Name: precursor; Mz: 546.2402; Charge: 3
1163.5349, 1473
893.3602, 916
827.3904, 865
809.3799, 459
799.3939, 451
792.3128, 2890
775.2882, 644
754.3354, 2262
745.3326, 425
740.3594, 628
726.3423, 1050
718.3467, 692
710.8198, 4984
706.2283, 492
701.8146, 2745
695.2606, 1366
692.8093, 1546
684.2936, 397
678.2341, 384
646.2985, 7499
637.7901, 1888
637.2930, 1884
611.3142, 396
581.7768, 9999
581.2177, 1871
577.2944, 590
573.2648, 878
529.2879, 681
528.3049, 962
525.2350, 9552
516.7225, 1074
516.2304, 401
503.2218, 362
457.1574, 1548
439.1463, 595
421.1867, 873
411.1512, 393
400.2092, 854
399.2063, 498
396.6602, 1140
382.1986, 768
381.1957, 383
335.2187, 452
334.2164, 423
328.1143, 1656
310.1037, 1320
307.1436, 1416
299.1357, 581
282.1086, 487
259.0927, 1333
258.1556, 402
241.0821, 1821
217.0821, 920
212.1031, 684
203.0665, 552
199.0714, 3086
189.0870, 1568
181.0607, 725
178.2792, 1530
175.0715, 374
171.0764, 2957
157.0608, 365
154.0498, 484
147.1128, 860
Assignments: 147.11 y_1; 307.14 y_2; 421.19 y_3; 581.22 y_4; 695.26 y_5; 792.31 y_6; 396.66 y_6^2; 893.36 y_7; 525.24 y_8^2; 581.78 y_9^2; 646.30 y_10^2; 710.82 y_11^2; 754.34 y_12^2; 217.08 b_2; 678.23 y_5-17; 775.29 y_6-17; 516.23 y_8-18^2; 516.72 y_8-17^2; 573.26 y_9-17^2; 637.29 y_10-18^2; 637.79 y_10-17^2; 701.81 y_11-18^2; 745.33 y_12-18^2; 199.07 b_2-18; 328.11 b_3-18; 457.16 b_4-18; 726.34 b_6-18; 827.39 b_7-18; 189.09 a_2; 212.10 PN internal; 241.08 EE-18 internal; 258.16 RT internal; 259.09 EE internal
Top candidate: ESEEIRTPNC[Carbamidomethyl]NC[Carbamidomethyl]K
Conf.: 99%
Not ruled out: nothing close
Elemental formula: C63H105N21O26S2
Calculated monoisotopic mass: 1635.6981 Da
Precursor mass error: +0.4 ppm
Intensity explained: 76%
Backbone bonds with an ion: 12 of 12
Protein: Folliculin-interacting protein 1 (FNIP1, Q8TF40)
Residues: 599-611
Order not shown by the fragments: none

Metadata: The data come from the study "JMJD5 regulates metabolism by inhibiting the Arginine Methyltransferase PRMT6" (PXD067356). The study's record names Homo sapiens and Mus musculus. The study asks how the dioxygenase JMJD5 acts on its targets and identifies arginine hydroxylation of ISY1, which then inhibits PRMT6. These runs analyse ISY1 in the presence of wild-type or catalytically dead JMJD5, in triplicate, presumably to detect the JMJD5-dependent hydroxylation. Digest: trypsin. Instrument = Orbitrap Fusion Lumos; fragmentation = HCD.